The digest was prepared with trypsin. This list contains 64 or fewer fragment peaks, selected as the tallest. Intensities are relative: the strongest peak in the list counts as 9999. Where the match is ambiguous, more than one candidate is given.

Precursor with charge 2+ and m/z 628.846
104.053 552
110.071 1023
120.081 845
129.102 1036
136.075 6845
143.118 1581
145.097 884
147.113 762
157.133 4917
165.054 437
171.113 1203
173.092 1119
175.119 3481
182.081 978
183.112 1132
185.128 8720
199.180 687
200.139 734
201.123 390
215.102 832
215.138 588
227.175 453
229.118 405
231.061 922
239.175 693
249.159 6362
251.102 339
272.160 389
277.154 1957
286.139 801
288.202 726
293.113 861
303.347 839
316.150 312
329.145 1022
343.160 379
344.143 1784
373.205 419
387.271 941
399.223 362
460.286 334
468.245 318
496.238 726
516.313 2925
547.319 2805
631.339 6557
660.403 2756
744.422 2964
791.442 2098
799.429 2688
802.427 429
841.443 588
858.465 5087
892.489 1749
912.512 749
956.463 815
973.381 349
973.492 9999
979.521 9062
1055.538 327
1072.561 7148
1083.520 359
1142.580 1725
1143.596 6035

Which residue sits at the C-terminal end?
Arginine, symbol R.

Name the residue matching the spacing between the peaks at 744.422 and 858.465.
With a residue mass of 114.043, asparagine (N) matches the gap of 114.043.

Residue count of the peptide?
Its length is 11 residues.

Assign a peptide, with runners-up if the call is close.
IAVDNIDEVIR
Confidence: 0.99

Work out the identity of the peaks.
y_8	973.49
b_2	185.13
y_9	1072.56
y_5	631.34
y_10	1143.60
y_7	858.47
a_2	157.13
y_1	175.12
y_6	744.42
y_4	516.31
internal DEV	344.14
internal AV-CO	143.12
internal AV	171.11
internal VDN	329.15
y_3	387.27
internal VD	215.10
y_8-NH3	956.46
internal AVD	286.14
b_5-NH3	496.24
y_2	288.20
y_7-NH3	841.44
internal ID	229.12
internal ID-CO	201.12
internal DNI	343.16
b_4	399.22
y_9-NH3	1055.54

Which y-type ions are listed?
y1, y2, y3, y4, y5, y6, y7, y8, y9 and y10.

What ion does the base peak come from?
The ion observed at m/z 973.492 is y_8. It represents the last 8 residues (DNIDEVIR), charge 1+.